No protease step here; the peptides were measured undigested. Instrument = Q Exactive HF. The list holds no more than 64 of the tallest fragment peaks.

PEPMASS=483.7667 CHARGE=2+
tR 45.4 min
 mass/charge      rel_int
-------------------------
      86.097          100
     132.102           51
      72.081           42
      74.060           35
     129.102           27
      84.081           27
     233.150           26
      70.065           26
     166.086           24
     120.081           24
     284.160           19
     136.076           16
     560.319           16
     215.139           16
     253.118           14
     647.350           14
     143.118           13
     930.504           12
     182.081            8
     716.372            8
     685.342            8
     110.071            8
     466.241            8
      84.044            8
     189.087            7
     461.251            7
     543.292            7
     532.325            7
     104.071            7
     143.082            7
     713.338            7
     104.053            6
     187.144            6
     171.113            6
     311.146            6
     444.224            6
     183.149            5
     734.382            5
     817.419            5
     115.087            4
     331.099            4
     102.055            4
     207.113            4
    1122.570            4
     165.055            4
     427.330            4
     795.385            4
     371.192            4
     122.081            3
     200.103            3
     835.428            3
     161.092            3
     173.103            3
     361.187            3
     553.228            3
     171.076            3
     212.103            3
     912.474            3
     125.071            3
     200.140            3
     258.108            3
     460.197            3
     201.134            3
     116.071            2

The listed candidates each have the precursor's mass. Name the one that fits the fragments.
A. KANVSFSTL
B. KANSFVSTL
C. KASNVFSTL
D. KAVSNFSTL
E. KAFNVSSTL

Which one? E, KAFNVSSTL. The matched b and y ions number 6 for A, 6 for B, 6 for C, 6 for D and 8 for E.

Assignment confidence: high
Peak labels:
Imm-L/I	86.097
y1	132.102
Imm-V	72.081
Imm-T	74.060
Imm-K-NH3	84.081
y2	233.150
Imm-F	120.081
b5	560.319
y2-H2O	215.139
b6	647.350
b7-H2O	716.372
int. ST	189.087
b4	461.251
b5-NH3	543.292
a5	532.325
b4-NH3	444.224
b7	734.382
b8-H2O	817.419
b8	835.428
int. ST-CO	161.092
int. FNV	361.187
int. ST-H2O	171.076
b2	200.140